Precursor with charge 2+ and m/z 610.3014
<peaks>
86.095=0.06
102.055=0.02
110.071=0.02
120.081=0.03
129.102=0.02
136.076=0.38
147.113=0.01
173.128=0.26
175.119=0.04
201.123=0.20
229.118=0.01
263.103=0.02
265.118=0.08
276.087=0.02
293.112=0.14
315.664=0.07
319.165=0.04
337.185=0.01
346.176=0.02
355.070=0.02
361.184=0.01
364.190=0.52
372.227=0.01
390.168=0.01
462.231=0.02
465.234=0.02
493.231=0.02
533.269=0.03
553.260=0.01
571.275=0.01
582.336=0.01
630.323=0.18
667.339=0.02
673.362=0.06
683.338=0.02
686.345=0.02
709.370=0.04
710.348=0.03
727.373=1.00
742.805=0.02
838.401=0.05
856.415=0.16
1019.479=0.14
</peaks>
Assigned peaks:
| m/z | ion |
|---|---|
| 175.119 | y(1) |
| 361.184 | y(3) |
| 462.231 | y(4) |
| 533.269 | y(5) |
| 630.323 | y(6) |
| 315.664 | y(6)^2 |
| 727.373 | y(7) |
| 856.415 | y(8) |
| 1019.479 | y(9) |
| 201.123 | b(2) |
| 364.190 | b(3) |
| 493.231 | b(4) |
| 709.370 | y(7)-H2O |
| 710.348 | y(7)-NH3 |
| 838.401 | y(8)-H2O |
| 346.176 | b(3)-H2O |
| 173.128 | a(2) |
| 465.234 | a(4) |
| 265.118 | YE-CO internal |
| 293.112 | YE internal |
| 390.168 | YEP internal |
| 553.260 | PPATGE internal |
| 86.095 | imm(L/I) |
| 102.055 | imm(E) |
| 136.076 | imm(Y) |
Call: SLYEPPATGER
Probability: 99%
PTMs: none; Elemental formula: C53H82N14O19; Precursor error: +0.1 ppm; Share of listed intensity explained: 90%; Taxon: Sordaria macrospora; Measured neutral mass: 1218.588 Da; Order taken from the database: S1-L2, G9-E10

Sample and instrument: Sample source (organism): Sordaria macrospora. The sample: strain: R19027 (wild type); genotype: wild type; genome: PRJNA391581; material: mycelium; time: 7 days; medium: BMM liquid medium; method: trypsin digestion, pH 8. The peptides come from proteins digested with trypsin.